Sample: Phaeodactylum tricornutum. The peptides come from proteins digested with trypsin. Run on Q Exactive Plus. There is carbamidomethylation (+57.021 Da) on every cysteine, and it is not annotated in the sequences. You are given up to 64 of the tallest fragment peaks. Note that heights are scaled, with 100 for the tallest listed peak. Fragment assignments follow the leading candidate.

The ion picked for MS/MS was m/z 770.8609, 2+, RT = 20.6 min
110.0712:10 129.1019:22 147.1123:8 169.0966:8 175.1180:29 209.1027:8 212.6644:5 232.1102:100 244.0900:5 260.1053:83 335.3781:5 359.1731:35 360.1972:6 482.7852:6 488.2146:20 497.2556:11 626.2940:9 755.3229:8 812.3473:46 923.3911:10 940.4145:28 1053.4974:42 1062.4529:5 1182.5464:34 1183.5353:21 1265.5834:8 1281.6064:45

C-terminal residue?
Arginine (R)

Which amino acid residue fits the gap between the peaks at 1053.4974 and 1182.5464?
The match is glutamate (E): gap 129.0490, residue mass 129.0426.

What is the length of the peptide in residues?
Number of residues: 13.

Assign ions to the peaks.
175.1180 y1, 360.1972 y3, 497.2556 y4, 626.2940 y5, 940.4145 y8, 1053.4974 y9, 1182.5464 y10, 1281.6064 y11, 260.1053 b2, 359.1731 b3, 488.2146 b4, 923.3911 y8-NH3, 232.1102 a2, 110.0712 immonium H

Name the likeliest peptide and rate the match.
{"CVVELQGEEHGQR": 0.99}

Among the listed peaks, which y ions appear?
y1, y3, y4, y5, y8, y9, y10 and y11.

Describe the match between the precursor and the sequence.
-1.8 ppm, based on a calculated m/z of 770.8623.

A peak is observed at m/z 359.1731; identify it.
m/z 359.1731 is labelled b3, which refers to the first 3 residues (CVV), charge 1+.

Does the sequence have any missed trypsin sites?
None present.